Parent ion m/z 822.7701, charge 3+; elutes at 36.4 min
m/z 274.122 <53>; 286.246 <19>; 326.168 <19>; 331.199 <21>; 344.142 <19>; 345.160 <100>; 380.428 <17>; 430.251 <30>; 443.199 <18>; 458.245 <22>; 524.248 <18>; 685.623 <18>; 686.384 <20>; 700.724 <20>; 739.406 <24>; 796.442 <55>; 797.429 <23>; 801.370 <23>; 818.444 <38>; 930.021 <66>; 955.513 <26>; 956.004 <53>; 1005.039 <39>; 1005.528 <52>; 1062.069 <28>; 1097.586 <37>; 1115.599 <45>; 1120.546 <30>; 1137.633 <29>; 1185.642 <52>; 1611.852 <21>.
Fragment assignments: 331.199: y3 +PSK, 739.406: y7, 796.442: y8 +G, 1137.633: y11 +DII, 955.513: y19²⁺, 1005.039: y20²⁺ +V, 274.122: b2 +IC(+57.02), 345.160: b3 +A, 458.245: b4 +I, 430.251: a4
Candidate: IC(+57.02)AIVGELTDSGIDIIGIGTHPSK
Est. probability: 0.90
Calculated mass: 2465.2836 Da; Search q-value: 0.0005; From protein: Cell division protein FtsA (ftsA, Q1D0T5); Location: 20-43

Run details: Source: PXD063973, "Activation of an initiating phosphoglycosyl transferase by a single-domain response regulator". The sample originates from Myxococcus xanthus DK 1622. Recorded for this sample: strain: DK1622 background; material: cells. Cleavage enzyme: trypsin. The measurements used Orbitrap Exploris 480 as the mass spectrometer and HCD for fragmentation.